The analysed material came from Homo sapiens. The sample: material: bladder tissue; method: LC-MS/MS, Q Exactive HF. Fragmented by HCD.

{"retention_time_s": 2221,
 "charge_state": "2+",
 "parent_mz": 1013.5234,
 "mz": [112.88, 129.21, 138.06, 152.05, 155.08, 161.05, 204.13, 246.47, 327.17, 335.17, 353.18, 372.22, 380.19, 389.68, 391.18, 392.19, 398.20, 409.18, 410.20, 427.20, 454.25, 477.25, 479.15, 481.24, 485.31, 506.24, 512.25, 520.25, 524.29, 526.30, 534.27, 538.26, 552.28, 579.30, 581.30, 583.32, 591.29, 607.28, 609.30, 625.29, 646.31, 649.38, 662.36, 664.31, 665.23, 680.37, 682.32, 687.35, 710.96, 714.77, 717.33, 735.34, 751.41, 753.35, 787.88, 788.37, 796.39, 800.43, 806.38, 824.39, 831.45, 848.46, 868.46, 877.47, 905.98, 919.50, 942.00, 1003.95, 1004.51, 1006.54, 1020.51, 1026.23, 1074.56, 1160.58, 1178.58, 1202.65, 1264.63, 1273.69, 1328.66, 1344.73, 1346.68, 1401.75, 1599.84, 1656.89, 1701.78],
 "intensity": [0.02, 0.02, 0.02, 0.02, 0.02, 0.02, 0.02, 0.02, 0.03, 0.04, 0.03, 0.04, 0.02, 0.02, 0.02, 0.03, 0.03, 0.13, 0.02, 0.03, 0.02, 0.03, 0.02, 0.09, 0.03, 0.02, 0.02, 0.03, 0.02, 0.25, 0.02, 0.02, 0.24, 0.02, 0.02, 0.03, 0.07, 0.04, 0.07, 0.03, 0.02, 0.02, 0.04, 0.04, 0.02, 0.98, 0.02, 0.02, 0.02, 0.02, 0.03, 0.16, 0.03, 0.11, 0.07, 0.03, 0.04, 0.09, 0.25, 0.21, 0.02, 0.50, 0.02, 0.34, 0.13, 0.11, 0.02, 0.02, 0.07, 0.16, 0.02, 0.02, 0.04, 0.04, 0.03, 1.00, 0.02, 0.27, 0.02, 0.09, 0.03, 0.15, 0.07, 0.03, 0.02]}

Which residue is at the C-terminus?
K = lysine.

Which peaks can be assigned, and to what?
| m/z | ion |
|---|---|
| 204.13 | y2 |
| 372.22 | y4 |
| 526.30 | y6 |
| 583.32 | y7 |
| 680.37 | y8 |
| 751.41 | y9 |
| 848.46 | y10 |
| 919.50 | y11 |
| 1006.54 | y12 |
| 1202.65 | y14 |
| 1273.69 | y15 |
| 1344.73 | y16 |
| 1401.75 | y17 |
| 1599.84 | y19 |
| 800.43 | y19^2 |
| 877.47 | y21^2 |
| 905.98 | y22^2 |
| 427.20 | b6 |
| 625.29 | b8 |
| 682.32 | b9 |
| 753.35 | b10 |
| 824.39 | b11 |
| 1020.51 | b13 |
| 1178.58 | b15 |
| 1346.68 | b17 |
| 831.45 | y10-NH3 |
| 868.46 | y21-H2O^2 |
| 409.18 | b6-H2O |
| 506.24 | b7-H2O |
| 607.28 | b8-H2O |
| 664.31 | b9-H2O |
| 735.34 | b10-H2O |
| 806.38 | b11-H2O |
| 1160.58 | b15-H2O |
| 1328.66 | b17-H2O |
| 796.39 | a11 |
| 1004.51 | precursor-H2O^2 |
| 155.08 | int(GP) |
| 327.17 | int(PTGA) |
| 353.18 | int(PGPT) |
| 380.19 | int(PGPAG) |
| 398.20 | int(PTGAA) |
| 410.20 | int(PGPTG) |
| 477.25 | int(PAPGPG) |
| 481.24 | int(PGPTGA) |

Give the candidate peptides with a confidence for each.
SGAGPGPTGAAPVSAPAPGPGPAGK
Est. probability: 99%

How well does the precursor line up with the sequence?
A theoretical m/z of 1013.5213 puts the error at +2.1 ppm.

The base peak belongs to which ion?
It is y14 at m/z 1202.65: the last 14 residues (PVSAPAPGPGPAGK), charge 1+.

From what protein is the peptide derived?
Striatin-4 (STRN4, Q9NRL3), residues 22 to 46.